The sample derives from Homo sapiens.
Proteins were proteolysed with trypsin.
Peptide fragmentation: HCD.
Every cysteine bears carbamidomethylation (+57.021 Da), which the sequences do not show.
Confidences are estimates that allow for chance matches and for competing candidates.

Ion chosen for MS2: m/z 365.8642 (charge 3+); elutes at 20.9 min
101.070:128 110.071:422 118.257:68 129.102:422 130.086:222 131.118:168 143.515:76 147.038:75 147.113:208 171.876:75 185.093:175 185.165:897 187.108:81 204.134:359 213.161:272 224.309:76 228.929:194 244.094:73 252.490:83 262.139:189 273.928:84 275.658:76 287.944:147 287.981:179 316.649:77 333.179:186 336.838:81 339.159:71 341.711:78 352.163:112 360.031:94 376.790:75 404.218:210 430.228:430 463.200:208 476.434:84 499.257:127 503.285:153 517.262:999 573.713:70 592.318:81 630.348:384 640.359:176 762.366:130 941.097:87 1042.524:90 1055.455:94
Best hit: [Acetyl]-IFYLSPEGK [confident]
Mods: acetylation on the N-terminus; Intensity explained: 39%; Taxon: Homo sapiens
Assigned peaks:
  129.102 y1-H2O+
  130.086 y1-NH3+
  147.113 y1+
  187.108 y2-NH3+
  204.134 y2+
  333.179 y3+
  430.228 y4+
  499.257 y5-H2O+
  517.262 y5+
  630.348 y6+